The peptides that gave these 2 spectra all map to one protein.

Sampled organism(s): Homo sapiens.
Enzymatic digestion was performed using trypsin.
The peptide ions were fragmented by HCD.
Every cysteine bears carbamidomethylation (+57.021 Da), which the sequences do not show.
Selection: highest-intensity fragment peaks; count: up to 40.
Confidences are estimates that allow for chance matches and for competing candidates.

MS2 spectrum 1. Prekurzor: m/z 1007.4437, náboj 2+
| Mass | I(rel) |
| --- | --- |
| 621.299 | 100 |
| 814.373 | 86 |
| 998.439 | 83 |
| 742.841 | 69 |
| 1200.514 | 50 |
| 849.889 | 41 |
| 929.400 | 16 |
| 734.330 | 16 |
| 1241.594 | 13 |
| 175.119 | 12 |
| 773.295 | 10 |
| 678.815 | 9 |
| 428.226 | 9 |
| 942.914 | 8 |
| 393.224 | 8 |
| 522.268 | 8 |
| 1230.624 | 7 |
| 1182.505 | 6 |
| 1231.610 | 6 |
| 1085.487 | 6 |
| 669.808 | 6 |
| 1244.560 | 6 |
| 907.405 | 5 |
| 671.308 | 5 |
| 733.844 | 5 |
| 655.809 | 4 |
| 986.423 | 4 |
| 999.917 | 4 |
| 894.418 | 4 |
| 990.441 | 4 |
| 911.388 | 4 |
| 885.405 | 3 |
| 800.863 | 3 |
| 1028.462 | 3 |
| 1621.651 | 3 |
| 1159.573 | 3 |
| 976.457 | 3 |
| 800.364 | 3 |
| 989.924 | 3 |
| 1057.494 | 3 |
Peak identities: 175.12 -> y1; 393.22 -> y3; 428.23 -> internal DGRV; 522.27 -> y4; 621.30 -> y10(2+); 669.81 -> y11-18(2+); 678.82 -> y11(2+); 733.84 -> y12-18(2+); 734.33 -> y12-17(2+); 742.84 -> y12(2+); 773.30 -> b7; 814.37 -> y6; 849.89 -> y14(2+); 907.41 -> y15(2+); 911.39 -> y7-18; 929.40 -> y7; 942.91 -> y16(2+); 986.42 -> b9; 998.44 -> precursor-18(2+); 1028.46 -> y8; 1057.49 -> a10; 1085.49 -> b10; 1182.51 -> b11-18; 1200.51 -> b11; 1241.59 -> y10; 1621.65 -> b14
First choice: EADVDQDGRVN[+0.9840]YEEFAR 99%

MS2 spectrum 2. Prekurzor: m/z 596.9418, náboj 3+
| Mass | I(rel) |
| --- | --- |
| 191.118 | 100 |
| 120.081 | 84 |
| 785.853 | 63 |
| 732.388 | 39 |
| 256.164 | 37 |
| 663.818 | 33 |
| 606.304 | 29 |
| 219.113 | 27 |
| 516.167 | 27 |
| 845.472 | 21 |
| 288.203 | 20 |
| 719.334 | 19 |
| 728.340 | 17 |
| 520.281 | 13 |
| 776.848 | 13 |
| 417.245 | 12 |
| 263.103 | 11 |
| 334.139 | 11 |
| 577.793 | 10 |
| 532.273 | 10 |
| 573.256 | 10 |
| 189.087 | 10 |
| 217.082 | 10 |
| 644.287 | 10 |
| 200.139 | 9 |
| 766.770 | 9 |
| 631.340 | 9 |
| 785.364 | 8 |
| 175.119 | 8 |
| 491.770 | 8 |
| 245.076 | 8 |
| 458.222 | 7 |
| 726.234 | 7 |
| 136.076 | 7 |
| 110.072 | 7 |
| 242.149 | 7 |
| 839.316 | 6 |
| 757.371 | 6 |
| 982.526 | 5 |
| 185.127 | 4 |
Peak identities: 110.07 -> imm. H; 120.08 -> imm. F; 175.12 -> y1; 191.12 -> a2; 217.08 -> internal DQ[+0.9840]-28; 219.11 -> b2; 245.08 -> internal DQ[+0.9840]; 263.10 -> internal FD; 288.20 -> y2; 334.14 -> b3; 417.25 -> y3; 491.77 -> y8(2+); 520.28 -> y9(2+); 532.27 -> y4; 573.26 -> y15(3+); 577.79 -> y10(2+); 606.30 -> y11(2+); 631.34 -> y5; 663.82 -> y12(2+); 719.33 -> y13-18(2+); 728.34 -> y13(2+); 732.39 -> y6; 776.85 -> y14-18(2+); 785.85 -> y14(2+); 845.47 -> y7; 982.53 -> y8
First choice: AFDQ[+0.9840]DGDGHITVDELR 99%

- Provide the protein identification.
  Calmodulin-like protein 5 (CALML5, Q9NZT1).

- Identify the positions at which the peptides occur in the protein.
  AFDQDGDGHITVDELR (89-104), EADVDQDGRVNYEEFAR (125-141).

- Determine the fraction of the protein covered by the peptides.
  The peptides cover 33 of the 146 residues, i.e. 23%.